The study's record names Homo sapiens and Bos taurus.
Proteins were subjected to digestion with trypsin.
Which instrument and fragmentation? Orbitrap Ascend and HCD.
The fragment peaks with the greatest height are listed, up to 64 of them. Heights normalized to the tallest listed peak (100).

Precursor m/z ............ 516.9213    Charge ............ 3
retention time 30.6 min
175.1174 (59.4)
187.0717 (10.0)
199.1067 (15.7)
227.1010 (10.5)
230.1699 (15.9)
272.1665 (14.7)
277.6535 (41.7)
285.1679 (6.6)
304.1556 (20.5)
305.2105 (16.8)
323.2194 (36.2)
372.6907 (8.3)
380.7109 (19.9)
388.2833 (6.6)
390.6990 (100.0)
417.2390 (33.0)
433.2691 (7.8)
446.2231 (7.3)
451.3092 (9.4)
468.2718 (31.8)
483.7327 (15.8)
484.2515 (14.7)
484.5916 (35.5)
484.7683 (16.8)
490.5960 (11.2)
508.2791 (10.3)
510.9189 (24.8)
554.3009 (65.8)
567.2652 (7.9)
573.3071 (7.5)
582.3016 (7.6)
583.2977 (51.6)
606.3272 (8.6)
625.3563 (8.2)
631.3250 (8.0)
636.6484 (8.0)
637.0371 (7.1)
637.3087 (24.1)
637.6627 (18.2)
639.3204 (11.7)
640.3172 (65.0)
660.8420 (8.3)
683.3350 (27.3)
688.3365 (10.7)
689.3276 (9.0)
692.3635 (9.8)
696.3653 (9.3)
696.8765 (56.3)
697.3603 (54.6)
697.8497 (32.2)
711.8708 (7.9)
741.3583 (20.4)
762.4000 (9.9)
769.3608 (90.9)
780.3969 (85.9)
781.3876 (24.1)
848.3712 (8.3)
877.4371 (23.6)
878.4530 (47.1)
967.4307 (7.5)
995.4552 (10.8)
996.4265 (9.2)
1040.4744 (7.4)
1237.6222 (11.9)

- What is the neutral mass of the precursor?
  Result 1547.742 Da; calc: (m/z − 1.00728) × 3.

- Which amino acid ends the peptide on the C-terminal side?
  R (arginine).

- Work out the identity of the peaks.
    390.6990 y(6)++
  769.3608 b(4)
  780.3969 y(6)
  554.3009 y(4)
  640.3172 b(3)
  175.1174 y(1)
  583.2977 b(2)
  277.6535 y(4)++
  417.2390 y(3)
  468.2718 b(1)
  683.3350 y(5)
  510.9189 prec-H2O+++
  304.1556 y(2)
  305.2105 whole tag
  483.7327 y(8)++
  199.1067 int. EP-CO
  995.4552 b(6)
  227.1010 int. EP
  446.2231 y(7)-H2O++

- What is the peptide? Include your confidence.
  * [TMTpro]-YN[Deamidated]GEPEHIER (prob. 0.99)